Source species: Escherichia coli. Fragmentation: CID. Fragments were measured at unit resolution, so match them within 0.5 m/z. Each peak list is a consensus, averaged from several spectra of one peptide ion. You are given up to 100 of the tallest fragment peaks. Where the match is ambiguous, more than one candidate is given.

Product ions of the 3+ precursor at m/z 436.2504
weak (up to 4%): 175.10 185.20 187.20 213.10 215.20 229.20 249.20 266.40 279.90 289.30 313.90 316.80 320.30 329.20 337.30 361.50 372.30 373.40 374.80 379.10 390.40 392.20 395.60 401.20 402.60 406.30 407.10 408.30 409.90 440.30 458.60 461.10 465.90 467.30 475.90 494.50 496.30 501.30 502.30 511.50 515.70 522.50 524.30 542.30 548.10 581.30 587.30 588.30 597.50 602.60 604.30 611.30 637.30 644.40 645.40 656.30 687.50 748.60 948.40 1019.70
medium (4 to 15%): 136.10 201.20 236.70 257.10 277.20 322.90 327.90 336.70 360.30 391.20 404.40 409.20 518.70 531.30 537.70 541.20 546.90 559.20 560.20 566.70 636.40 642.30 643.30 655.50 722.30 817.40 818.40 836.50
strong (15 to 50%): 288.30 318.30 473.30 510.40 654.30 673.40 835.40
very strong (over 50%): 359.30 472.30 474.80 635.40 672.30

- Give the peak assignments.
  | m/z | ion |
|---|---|
| 175.10 | y(1) +R |
| 288.30 | y(2) +L |
| 359.30 | y(3) +A |
| 635.40 | y(5) +YL |
| 318.30 | y(5)²⁺ |
| 374.80 | y(6)²⁺ +L |
| 546.90 | y(9)²⁺ +QES |
| 597.50 | y(10)²⁺ +T |
| 559.20 | b(5) |
| 672.30 | b(6) +L |
| 948.40 | b(8) +YL |
| 474.80 | b(8)²⁺ |
| 510.40 | b(9)²⁺ +A |
| 541.20 | b(5)-H2O |
| 654.30 | b(6)-H2O |
| 236.70 | y(4)²⁺ or b(4)²⁺ |
| 472.30 | y(4) or b(4) |
| 835.40 | y(7) or b(7) |
| 136.10 | imm Y |
| 360.30 | y(3) M+1 |
| 542.30 | b(5)-H2O M+1 |
| 560.20 | b(5) M+1 |
| 636.40 | y(5) M+1 |
| 673.40 | b(6) M+1 |

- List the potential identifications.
  - ITQESLYLALR (99%)